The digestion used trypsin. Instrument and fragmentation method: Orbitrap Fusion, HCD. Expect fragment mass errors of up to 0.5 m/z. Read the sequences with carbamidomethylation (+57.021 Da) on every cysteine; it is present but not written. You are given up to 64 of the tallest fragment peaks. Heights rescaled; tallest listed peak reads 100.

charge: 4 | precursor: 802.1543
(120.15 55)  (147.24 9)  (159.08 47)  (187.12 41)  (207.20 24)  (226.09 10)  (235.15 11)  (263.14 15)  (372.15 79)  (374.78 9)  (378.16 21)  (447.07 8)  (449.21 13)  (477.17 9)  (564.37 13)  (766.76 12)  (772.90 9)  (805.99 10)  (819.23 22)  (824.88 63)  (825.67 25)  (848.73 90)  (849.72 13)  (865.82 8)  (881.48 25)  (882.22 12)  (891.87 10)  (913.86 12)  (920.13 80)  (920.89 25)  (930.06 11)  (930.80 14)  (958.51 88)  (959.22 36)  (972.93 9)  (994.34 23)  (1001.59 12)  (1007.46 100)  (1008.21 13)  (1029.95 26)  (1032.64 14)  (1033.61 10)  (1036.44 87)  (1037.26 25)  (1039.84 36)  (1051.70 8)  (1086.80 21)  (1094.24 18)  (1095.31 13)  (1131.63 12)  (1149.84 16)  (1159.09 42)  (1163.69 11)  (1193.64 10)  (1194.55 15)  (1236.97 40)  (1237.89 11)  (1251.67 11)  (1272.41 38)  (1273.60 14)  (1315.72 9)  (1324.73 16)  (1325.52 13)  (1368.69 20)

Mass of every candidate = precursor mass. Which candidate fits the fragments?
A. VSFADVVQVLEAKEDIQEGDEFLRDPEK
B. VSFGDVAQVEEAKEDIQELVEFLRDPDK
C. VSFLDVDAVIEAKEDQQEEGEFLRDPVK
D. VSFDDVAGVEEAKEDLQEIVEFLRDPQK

D
Counting the matched b and y ions gives 9 for A, 8 for B, 11 for C and 24 for D.

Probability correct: 0.99
Matched peaks: 147.24 is y1, 372.15 is y3, 1032.64 is y8, 1131.63 is y9, 865.82 is y14²⁺, 930.06 is y15²⁺, 994.34 is y16²⁺, 1094.24 is y18²⁺, 772.90 is y19³⁺, 805.99 is y20³⁺, 1236.97 is y21²⁺, 824.88 is y21³⁺, 1272.41 is y22²⁺, 848.73 is y22³⁺, 920.13 is y24³⁺, 958.51 is y25³⁺, 1007.46 is y26³⁺, 1036.44 is y27³⁺, 187.12 is b2, 449.21 is b4, 564.37 is b5, 159.08 is a2, 120.15 is F immonium, 1033.61 is y8 M+1